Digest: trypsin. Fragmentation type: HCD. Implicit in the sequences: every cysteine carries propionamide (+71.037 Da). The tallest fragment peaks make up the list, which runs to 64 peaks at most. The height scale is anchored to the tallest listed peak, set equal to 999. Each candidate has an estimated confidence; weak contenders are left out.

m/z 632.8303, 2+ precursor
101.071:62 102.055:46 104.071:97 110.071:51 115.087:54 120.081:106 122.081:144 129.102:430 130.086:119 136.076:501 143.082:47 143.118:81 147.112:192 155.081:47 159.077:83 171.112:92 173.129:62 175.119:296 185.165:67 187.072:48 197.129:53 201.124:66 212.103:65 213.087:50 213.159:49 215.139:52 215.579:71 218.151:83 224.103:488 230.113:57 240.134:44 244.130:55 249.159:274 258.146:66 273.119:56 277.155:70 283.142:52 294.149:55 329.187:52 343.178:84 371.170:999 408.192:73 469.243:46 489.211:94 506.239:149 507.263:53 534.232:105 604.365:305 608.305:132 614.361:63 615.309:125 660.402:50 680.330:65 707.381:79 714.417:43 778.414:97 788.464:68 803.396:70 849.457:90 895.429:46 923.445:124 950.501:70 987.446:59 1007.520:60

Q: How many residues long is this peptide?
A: The peptide has 13 residues.

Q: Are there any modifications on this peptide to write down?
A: Yes, the peptide bears oxidation on M11.

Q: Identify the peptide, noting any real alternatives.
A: SGLGTAAVTVM[Oxidation]NK (99%)

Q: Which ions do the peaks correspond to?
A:
- 129.102: y1-H2O
- 147.112: y1
- 608.305: y5
- 130.086: y1-NH3
- 778.414: y7
- 849.457: y8
- 707.381: y6
- 408.192: y3
- 950.501: y9
- 258.146: b3
- 1007.520: y10
- 244.130: y2-NH3
- 507.263: y4
- 469.243: b6-H2O
- 240.134: b3-H2O
- 714.417: y7-CH4SO

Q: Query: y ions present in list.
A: y1, y3, y4, y5, y6, y7, y8, y9 and y10.

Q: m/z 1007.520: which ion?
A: m/z 1007.520 corresponds to y10, i.e. the last 10 residues (GTAAVTVMNK), charge 1+.

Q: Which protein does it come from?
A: NADH dehydrogenase [ubiquinone] flavoprotein 1, mitochondrial (PANT1444_LOCUS16296, A0A7S0F2Y0, Phaeocystis antarctica), residues 345 to 357 (not unique: other genes encoding it, 1).